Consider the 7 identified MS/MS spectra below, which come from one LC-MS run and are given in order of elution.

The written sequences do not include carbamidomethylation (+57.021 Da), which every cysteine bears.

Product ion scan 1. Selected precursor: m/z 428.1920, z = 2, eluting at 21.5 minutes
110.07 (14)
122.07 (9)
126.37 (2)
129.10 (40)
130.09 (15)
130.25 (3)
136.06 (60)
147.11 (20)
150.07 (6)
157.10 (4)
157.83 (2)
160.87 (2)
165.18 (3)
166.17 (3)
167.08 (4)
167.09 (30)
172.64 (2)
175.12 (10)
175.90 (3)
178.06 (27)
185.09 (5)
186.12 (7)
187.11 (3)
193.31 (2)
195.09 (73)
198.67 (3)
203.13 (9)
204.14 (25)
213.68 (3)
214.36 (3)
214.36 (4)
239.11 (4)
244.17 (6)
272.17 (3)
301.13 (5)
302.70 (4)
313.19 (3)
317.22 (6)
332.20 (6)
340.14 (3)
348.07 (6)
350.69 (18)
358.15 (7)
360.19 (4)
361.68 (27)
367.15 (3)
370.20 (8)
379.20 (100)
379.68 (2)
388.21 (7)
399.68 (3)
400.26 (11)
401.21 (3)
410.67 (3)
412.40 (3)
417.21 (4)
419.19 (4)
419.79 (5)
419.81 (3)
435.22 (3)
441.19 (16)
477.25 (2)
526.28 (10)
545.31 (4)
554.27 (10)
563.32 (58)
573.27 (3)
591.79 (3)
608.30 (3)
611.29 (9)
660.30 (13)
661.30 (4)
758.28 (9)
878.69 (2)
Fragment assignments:
y1	147.11
y2	204.14
y3	317.22
y5	661.30
y6^2+	399.68
b2	195.09
b3	358.15
y1-H2O	129.10
y1-NH3	130.09
y2-H2O	186.12
y2-NH3	187.11
y4-H3PO4	400.26
y5-H3PO4	563.32
y6-H3PO4^2+	350.69
b3-H2O	340.14
b4-H3PO4	441.19
b5-H3PO4	554.27
b6-H3PO4	611.29
a2	167.09
p-H3PO4^2+	379.20
p-H2O^2+	419.19
internal-HY	301.13
imm. H	110.07
Ranking:
1. GHYT[Phospho]IGK, probability 0.99

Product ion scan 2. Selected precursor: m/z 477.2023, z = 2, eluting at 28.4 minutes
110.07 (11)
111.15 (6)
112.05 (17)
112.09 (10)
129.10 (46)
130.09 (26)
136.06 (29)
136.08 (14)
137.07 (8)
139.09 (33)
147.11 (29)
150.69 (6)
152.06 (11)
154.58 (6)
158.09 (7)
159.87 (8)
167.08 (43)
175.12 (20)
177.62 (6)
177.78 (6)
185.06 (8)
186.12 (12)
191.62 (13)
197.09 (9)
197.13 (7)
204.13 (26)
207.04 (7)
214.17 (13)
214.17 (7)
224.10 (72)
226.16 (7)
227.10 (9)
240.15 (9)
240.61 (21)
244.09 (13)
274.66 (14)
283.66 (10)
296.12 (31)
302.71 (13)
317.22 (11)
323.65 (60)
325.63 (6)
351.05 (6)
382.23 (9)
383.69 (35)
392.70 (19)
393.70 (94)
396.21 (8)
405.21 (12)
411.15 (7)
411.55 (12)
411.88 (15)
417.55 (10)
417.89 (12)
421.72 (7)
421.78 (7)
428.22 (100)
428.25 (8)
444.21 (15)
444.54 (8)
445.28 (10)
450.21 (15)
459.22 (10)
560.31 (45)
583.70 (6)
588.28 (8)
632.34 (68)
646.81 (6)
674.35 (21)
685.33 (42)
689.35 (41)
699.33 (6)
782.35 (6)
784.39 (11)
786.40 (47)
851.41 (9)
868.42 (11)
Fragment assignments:
y1	147.11
y2	204.13
y3	317.22
y4	445.28
y5	560.31
y6	689.35
y7	786.40
y7^2+	393.70
y1-H2O	129.10
y1-NH3	130.09
y2-H2O	186.12
y4-NH3	428.25
b2-H3PO4	167.08
b3-H3PO4	296.12
b4-H3PO4	411.15
p-H3PO4^2+	428.22
Ranking:
1. S[Phospho]PEDQLGK, probability 0.99

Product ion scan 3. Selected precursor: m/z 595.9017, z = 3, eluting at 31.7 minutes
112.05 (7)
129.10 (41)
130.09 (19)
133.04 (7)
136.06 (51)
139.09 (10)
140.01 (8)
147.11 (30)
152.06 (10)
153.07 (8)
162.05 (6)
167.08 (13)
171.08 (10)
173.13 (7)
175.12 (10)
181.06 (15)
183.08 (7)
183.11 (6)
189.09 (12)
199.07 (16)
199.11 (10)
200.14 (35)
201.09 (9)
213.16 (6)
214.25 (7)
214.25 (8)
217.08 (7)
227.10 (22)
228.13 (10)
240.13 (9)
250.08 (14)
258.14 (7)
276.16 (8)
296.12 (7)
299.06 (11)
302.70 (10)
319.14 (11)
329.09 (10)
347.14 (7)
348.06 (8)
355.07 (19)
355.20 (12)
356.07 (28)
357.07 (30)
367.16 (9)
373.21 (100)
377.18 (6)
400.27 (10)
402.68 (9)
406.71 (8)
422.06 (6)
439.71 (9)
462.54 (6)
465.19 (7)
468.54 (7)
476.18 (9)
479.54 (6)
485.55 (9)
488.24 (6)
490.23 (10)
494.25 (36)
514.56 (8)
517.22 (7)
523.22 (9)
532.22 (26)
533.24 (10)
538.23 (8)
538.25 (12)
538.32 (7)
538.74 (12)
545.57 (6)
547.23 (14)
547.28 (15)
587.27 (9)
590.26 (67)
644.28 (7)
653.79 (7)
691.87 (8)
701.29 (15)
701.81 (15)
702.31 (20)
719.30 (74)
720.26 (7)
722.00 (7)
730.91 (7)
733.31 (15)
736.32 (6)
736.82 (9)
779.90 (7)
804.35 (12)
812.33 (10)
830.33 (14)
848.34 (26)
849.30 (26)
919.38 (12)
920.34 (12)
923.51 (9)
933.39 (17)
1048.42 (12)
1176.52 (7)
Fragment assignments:
y1	147.11
y2	276.16
y3	373.21
y4	533.24
y5	590.26
y6	719.30
y7	848.34
y8	919.38
y9	1048.42
y10	1176.52
y12^2+	701.81
b2	217.08
y1-H2O	129.10
y1-NH3	130.09
y2-H2O	258.14
y3-H2O	355.20
y6-H2O	701.29
y7-H2O	830.33
y11-H2O^2+	644.28
y13-H3PO4^2+	736.32
b2-H2O	199.07
b6-H2O	720.26
b7-H2O	849.30
b8-H2O	920.34
a2	189.09
imm. C(cam)	133.04
y12^2+ isotope	702.31
y13-H3PO4^2+ isotope	736.82
Ranking:
1. ESS[Phospho]PEKEAEEGCPEK, probability 0.98

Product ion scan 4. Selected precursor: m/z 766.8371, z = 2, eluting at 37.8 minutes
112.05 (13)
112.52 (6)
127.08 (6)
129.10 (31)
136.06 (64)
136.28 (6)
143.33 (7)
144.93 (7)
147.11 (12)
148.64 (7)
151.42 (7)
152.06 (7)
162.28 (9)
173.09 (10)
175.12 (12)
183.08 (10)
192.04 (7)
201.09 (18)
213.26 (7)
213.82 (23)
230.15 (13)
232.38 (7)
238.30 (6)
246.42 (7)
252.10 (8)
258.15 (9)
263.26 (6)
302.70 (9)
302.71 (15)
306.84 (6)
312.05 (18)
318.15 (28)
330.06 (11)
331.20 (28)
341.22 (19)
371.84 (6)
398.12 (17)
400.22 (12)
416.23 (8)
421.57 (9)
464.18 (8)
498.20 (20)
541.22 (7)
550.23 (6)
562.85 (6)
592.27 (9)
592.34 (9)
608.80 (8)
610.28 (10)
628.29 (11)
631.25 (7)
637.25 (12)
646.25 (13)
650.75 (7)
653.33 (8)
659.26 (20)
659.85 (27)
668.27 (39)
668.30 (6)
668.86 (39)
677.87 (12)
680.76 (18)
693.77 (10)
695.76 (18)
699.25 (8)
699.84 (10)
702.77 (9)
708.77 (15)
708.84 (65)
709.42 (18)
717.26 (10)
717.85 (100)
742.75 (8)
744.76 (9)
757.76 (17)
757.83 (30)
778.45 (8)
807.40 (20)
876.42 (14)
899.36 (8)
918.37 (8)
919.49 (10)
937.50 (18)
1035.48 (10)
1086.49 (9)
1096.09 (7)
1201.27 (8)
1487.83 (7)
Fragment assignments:
y1	147.11
y3	331.20
y4	498.20
y7	807.40
b2	201.09
b9	1035.48
y1-H2O	129.10
y4-H3PO4	400.22
y7-H3PO4	709.42
y8-H3PO4	876.42
y12-H3PO4^2+	653.33
b2-H2O	183.08
b6-H3PO4	628.29
b9-H3PO4	937.50
a2	173.09
p-H3PO4^2+	717.85
p-H2O^2+	757.83
Ranking:
1. EAETKS[Phospho]PLVS[Phospho]PSK, probability 0.90
2. EAETKS[Phospho]PLVSPS[Phospho]K, probability 0.05
Same sequence; the site is what is uncertain.

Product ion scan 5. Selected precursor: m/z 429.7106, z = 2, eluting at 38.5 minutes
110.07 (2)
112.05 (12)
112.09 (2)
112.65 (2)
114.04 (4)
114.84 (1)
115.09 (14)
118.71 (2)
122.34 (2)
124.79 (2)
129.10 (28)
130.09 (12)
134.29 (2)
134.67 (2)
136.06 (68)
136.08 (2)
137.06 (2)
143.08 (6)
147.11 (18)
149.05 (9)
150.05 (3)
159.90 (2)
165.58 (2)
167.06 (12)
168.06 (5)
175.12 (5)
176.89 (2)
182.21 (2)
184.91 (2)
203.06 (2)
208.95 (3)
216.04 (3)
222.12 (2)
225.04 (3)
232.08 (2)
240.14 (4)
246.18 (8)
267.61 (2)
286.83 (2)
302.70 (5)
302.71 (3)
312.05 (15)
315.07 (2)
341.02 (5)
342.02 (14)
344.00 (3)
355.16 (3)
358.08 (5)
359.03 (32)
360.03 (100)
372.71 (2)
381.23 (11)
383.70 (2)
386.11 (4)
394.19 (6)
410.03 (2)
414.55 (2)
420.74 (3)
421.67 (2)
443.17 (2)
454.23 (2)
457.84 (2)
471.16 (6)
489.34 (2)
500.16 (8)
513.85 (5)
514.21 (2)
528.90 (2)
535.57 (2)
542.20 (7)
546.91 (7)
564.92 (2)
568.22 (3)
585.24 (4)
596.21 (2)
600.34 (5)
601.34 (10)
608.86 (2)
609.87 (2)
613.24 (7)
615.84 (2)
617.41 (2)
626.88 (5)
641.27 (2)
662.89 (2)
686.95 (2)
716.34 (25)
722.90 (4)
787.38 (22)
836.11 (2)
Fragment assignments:
y1	147.11
y2	246.18
y5	716.34
y6	787.38
y6^2+	394.19
b2	143.08
b3	386.11
b4	500.16
b5	613.24
y1-H2O	129.10
y1-NH3	130.09
b5-NH3	596.21
a2	115.09
a5	585.24
internal-Y[Phospho]NL	471.16
internal-AY[Phospho]NL	542.20
imm. Y	136.08
imm. Y(ph)	216.04
Ranking:
1. AAY[Phospho]NLVK, probability 0.99

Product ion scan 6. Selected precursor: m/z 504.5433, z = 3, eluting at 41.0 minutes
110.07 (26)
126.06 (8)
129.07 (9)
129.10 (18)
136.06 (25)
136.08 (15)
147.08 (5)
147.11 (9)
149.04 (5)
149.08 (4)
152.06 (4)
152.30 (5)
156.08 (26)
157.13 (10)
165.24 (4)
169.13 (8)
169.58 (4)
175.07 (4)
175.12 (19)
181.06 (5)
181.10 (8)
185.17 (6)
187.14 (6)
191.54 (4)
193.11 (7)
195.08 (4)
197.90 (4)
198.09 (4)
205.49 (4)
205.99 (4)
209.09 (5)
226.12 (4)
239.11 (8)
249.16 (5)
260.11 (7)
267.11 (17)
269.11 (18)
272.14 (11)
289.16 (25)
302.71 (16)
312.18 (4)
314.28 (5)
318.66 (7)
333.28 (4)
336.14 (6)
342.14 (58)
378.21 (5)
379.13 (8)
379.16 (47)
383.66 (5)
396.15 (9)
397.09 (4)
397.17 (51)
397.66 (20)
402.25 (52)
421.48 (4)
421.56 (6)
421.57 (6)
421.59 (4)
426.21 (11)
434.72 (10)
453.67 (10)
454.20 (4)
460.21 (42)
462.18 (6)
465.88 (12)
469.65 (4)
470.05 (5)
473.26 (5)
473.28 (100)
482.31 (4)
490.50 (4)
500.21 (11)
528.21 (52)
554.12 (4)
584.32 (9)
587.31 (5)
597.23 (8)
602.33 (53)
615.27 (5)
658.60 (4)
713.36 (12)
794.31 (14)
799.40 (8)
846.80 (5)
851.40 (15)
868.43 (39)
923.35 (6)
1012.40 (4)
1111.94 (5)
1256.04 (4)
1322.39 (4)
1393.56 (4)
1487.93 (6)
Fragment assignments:
y1	175.12
y2	289.16
y3	402.25
y4	473.28
y5	602.33
b2	269.11
b3	397.17
b4	528.21
y2-NH3	272.14
y5-H2O	584.32
y6-NH3	713.36
y7-H3PO4	799.40
b3-H2O	379.16
b5-H2O	597.23
b9-H3PO4	1012.40
a4	500.21
internal-MQ	260.11
imm. H	110.07
Ranking:
1. HMQMSS[Phospho]QEALNR, probability 0.85
2. HMQMS[Phospho]SQEALNR, probability 0.10
Same sequence; the site is what is uncertain.

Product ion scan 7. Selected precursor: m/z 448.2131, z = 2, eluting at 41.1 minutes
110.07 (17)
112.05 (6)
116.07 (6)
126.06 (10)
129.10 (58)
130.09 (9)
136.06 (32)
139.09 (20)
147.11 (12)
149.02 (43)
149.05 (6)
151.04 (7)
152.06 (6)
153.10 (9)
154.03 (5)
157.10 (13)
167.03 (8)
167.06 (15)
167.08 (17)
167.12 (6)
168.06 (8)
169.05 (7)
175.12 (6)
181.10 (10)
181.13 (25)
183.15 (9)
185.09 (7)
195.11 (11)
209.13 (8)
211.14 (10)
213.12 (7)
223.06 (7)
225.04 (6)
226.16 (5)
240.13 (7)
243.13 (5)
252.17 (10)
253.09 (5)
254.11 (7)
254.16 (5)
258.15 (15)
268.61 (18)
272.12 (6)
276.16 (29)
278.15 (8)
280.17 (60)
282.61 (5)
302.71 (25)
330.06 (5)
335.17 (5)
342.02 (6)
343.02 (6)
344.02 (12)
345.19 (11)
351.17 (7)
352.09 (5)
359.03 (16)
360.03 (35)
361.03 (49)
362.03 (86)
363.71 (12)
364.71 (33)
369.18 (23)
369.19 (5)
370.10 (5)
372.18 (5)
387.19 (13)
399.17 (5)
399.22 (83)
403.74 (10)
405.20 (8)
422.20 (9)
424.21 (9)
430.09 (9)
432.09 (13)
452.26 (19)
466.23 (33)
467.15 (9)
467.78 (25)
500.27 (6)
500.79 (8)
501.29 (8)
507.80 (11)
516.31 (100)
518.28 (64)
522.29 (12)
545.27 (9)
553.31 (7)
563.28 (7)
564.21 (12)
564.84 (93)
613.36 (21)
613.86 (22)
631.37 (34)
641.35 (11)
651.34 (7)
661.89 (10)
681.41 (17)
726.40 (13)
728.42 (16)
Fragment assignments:
y1	147.11
y2	276.16
y3	405.20
y4	518.28
y5	631.37
y6	728.42
y6^2+	364.71
y1-H2O	129.10
y1-NH3	130.09
y2-H2O	258.15
y3-H2O	387.19
y4-H2O	500.27
y5-H2O	613.36
b2-H3PO4	167.08
b3-H3PO4	280.17
b5-H3PO4	522.29
b6-H3PO4	651.34
p-H3PO4^2+	399.22
internal-LEE	372.18
Ranking:
1. S[Phospho]PILEEK, probability 0.99

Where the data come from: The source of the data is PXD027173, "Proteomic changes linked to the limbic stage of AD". The analysed material came from Homo sapiens. The sample: material: brain tissue, hippocampal formation; clinical group: Alzheimer's disease (Braak stage III-IV); extract: Fe(III)-IMAC phosphopeptide enrichment. Digestion enzyme: trypsin. Fragmentation by HCD; spectra measured on Q Exactive HF.